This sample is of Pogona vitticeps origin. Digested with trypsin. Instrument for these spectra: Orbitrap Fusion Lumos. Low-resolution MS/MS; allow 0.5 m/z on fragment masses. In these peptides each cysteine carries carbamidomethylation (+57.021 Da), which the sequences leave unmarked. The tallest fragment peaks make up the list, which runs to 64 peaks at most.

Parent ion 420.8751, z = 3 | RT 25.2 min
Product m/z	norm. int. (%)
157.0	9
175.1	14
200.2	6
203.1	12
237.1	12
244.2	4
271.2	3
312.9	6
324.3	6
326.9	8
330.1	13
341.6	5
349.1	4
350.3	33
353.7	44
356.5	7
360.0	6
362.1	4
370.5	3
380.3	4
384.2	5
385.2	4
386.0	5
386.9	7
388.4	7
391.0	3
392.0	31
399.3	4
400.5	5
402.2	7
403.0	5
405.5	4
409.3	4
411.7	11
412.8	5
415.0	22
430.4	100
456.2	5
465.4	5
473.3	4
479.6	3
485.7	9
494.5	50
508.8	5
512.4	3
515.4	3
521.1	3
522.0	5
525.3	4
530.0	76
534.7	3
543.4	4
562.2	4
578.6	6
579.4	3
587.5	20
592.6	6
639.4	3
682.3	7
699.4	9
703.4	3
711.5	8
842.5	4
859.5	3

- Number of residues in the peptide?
  Peptide length = 11 residues.

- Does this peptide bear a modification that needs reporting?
  No modifications to list.

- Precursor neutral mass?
  Using (m/z − 1.00728) × 3, the mass is 1259.603 Da.

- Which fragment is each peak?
  y1 = 175.1 | y4 = 473.3 | y4 2+ = 237.1 | y6 = 699.4 | y6 2+ = 350.3 | y8 2+ = 494.5 | y9 2+ = 530.0 | y9 3+ = 353.7 | y10 2+ = 587.5 | y10 3+ = 392.0 | b2 = 203.1 | b5 = 562.2 | y1-H2O = 157.0 | y4-NH3 = 456.2 | b6 2+ or y8 3+ = 330.1 | y7 2+ or b8 2+ = 430.4 | y8-NH3 2+ or y8-H2O 2+ = 485.7 | prec-H2O 3+ = 415.0

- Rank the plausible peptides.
  SDAKCPEAARR
Conf.: very strong, 99%